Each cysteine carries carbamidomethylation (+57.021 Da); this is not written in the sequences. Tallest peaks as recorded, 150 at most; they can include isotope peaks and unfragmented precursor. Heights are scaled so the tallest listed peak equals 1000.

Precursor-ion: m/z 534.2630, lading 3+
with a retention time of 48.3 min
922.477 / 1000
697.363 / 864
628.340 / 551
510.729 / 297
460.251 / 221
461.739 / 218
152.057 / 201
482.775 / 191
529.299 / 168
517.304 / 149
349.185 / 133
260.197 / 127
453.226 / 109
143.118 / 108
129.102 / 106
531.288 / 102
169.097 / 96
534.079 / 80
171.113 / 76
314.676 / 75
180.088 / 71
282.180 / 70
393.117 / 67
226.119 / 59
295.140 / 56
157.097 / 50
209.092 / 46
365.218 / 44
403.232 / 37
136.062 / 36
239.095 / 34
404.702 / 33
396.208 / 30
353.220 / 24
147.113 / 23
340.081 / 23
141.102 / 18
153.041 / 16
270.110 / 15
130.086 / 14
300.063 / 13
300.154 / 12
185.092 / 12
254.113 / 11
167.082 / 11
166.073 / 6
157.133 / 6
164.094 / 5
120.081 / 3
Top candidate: AVEPALPQS[+79.9663]PAGGAGAK (99%)
Modifications: phosphorylation on S9 | Theoretical neutral mass: 1599.7658 Da | Mass error: +0.9 ppm | Bonds covered: 8 of 16 | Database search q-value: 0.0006 | Species: Mus musculus
Assigned peaks: y1-H2O 129.102; y1-NH3 130.086; internal-PA-CO 141.102; a2 143.118; y1 147.113; internal-PA 169.097; b2 171.113; internal-PQ 226.119; internal-PAL 282.180; b3 300.154; y8²⁺ 314.676; y9-H3PO4²⁺ 349.185; internal-PQS[+79.9663] 393.117; y5 403.232; y6 460.251; y11-H3PO4²⁺ 461.739; y11²⁺ 510.729; y7 531.288; y8 628.340; y9-H3PO4 697.363; y11-H3PO4 922.477

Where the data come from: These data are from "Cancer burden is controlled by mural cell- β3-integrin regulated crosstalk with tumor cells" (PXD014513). Biological source: Mus musculus. Peptides were produced with trypsin as the protease. Measurements were performed with Q Exactive Plus as the instrument.